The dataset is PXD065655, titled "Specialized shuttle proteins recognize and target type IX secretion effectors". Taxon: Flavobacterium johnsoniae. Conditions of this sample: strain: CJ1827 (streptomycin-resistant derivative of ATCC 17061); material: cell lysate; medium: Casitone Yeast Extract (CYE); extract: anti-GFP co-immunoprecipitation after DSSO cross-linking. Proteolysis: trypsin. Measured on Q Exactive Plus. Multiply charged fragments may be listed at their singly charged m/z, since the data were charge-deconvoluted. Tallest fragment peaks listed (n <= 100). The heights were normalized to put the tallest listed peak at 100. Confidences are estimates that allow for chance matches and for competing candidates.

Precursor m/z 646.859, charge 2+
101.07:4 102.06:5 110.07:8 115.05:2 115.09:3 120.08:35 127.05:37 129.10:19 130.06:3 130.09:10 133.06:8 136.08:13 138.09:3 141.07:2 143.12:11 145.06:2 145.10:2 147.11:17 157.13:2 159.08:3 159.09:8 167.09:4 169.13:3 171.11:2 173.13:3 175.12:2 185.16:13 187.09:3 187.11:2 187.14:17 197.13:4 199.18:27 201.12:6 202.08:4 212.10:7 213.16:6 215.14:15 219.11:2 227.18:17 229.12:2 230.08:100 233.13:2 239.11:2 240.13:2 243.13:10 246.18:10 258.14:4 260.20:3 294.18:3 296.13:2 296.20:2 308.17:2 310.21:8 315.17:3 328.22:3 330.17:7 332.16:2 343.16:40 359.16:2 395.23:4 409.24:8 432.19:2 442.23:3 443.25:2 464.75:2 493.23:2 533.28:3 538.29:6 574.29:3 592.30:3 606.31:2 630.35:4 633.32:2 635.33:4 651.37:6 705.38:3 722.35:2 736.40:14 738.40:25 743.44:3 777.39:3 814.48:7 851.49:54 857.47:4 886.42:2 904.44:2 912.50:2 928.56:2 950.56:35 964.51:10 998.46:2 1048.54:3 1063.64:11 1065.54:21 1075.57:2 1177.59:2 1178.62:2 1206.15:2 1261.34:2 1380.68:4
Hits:
#1 (+57.02)-GDIVLSLEYVK (prob. 0.70)
#2 GD(+57.02)IVLSLEYVK (prob. 0.15)
Neutral mass: 1291.703 Da
Peak identities under the best match:
- 102.06: immonium E
- 115.05: b1
- 129.10: y1-H2O
- 130.09: y1-NH3
- 136.08: immonium Y
- 147.11: y1
- 173.13: LS-CO internal
- 185.16: IV-CO internal
- 201.12: LS internal
- 202.08: a2
- 213.16: IV internal
- 215.14: LE-CO internal
- 229.12: DI internal
- 230.08: b2
- 243.13: LE internal
- 246.18: y2
- 315.17: a3
- 330.17: SLE internal
- 343.16: b3
- 409.24: y3
- 442.23: b4
- 443.25: LSLE internal
- 493.23: SLEY internal
- 538.29: y4
- 651.37: y5
- 738.40: y6
- 851.49: y7
- 950.56: y8
- 1063.64: y9